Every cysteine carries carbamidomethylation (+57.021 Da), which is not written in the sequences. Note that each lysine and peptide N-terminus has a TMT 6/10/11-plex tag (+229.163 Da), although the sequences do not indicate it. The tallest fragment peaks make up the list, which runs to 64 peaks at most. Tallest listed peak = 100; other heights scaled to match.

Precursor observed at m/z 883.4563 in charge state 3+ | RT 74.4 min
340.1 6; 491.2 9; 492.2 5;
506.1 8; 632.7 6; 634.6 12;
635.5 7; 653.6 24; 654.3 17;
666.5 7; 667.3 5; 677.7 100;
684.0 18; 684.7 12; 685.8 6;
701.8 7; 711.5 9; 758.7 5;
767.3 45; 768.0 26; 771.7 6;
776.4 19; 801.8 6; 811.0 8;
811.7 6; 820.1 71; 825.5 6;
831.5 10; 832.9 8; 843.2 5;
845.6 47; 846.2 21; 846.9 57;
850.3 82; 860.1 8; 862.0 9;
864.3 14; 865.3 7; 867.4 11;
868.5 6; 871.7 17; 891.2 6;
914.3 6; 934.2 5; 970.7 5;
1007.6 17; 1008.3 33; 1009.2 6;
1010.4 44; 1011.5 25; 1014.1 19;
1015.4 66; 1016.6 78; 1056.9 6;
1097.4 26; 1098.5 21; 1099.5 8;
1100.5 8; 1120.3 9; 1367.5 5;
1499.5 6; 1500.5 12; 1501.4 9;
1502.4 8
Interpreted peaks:
- 1016.6: y21(2+)
- 820.1: b15(2+)
- 767.3: b14-H2O(2+)
- 1010.4: y10
- 1097.4: y11
- 1011.5: y10+i
- 1098.5: y11+i
- 776.4: b14(2+)
- 684.0: y14-H2O(2+)
- 1120.3: b9
- 811.0: b15-H2O(2+)
- 1100.5: y23-H2O(2+)
- 934.2: b7
Proposed peptide: NSGEETSSVGSSSISPGPLASLSLR
Estimated probability: 0.90
Other contenders: -
Modified residues: only the fixed ones; Elemental formula: C107[13C]4H187N30[15N]O43; Calculated monoisotopic mass: 2647.3504 Da; Mass error: -1.2 ppm; Explained intensity: 32%; Cleavages seen: 5 of 24; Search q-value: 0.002; Protein's organism: Mus musculus; Precursor neutral mass: 2647.347 Da

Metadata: The sample is from Mus musculus. Proteins were digested with trypsin. Ions fragmented via CID. Expect fragment mass errors of up to 0.5 m/z.